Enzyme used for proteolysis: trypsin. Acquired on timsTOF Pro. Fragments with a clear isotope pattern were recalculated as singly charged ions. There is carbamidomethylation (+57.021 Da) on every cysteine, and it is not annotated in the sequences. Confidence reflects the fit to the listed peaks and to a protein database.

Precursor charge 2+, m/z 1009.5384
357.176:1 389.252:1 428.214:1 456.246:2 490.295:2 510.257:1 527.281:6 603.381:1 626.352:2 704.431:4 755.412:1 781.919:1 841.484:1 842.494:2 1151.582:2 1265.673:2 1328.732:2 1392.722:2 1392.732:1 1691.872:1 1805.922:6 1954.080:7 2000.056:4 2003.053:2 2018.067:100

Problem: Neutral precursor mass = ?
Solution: Multiplying (m/z − 1.00728) by 2 gives a neutral mass of 2017.062 Da.

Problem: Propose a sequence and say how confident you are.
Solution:
* VLNEAVGALM(+15.99)YHTITLTR, almost certain, 99%

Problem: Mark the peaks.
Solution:
| m/z | ion |
|---|---|
| 2018.07 | p |
| 527.28 | b5 |
| 1805.92 | y16 |
| 704.43 | y6 |
| 626.35 | b6 |
| 1151.58 | y9 |
| 490.30 | y4 |
| 1328.73 | y12-CH4SO |
| 456.25 | b4 |
| 1691.87 | y15 |
| 781.92 | y14++ |
| 1392.73 | y12 |
| 357.18 | internal LNE |
| 428.21 | internal LNEA |
| 603.38 | y5 |
| 510.26 | b5-NH3 |
| 389.25 | y3 |
| 841.48 | y7 |

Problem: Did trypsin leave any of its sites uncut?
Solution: It has none.

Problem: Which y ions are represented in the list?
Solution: y3, y4, y5, y6, y7, y9, y12, y14, y15 and y16.

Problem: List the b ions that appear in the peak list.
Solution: b4, b5 and b6.

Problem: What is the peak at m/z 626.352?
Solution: m/z: 626.352 | Ion: b6 | Description: the first 6 residues (VLNEAV), charge 1+